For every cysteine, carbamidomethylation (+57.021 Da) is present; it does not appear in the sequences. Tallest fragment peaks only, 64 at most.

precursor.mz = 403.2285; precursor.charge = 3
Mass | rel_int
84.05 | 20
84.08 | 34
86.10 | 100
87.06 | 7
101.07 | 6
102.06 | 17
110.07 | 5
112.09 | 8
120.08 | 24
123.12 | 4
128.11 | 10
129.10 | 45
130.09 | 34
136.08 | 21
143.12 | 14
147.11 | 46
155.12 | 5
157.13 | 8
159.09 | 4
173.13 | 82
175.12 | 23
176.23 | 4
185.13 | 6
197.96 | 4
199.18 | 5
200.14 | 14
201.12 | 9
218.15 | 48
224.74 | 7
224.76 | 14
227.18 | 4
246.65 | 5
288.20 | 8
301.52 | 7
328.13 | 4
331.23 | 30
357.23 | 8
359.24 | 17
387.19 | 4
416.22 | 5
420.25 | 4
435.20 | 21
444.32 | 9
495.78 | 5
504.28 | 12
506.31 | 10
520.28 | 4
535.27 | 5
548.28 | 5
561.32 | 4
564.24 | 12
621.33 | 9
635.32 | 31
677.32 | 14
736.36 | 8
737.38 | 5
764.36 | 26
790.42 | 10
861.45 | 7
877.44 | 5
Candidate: SIRYDELLAK, firm, 99%
Modifications: none
Chemical formula: C54H90N14O17
Precursor error: +2.3 ppm
Backbone bonds with an ion: 8 of 9
Precursor neutral mass: 1206.664 Da
Ion assignments: imm E-H2O = 84.05, imm K-NH3 = 84.08, imm L/I = 86.10, imm E = 102.06, imm R-NH3 = 112.09, y1-H2O = 129.10, y1-NH3 = 130.09, imm Y = 136.08, y1 = 147.11, LA-CO internal = 157.13, a2 = 173.13, LA internal = 185.13, LL-CO internal = 199.18, y2-H2O = 200.14, b2 = 201.12, y2 = 218.15, LL internal = 227.18, y3 = 331.23, b3 = 357.23, RYD internal = 435.20, y4 = 444.32, b8(2+) = 495.78, y8(2+) = 504.28, b4 = 520.28, IRYD internal = 548.28, RYDE internal = 564.24, b5 = 635.32, a6 = 736.36, b6 = 764.36, b7 = 877.44

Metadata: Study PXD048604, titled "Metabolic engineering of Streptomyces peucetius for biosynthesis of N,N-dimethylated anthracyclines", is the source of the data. The sample originates from Streptomyces peucetius subsp. caesius. Proteins were cut into peptides with trypsin. The instrument in this experiment was Q Exactive HF; ions were fragmented by HCD.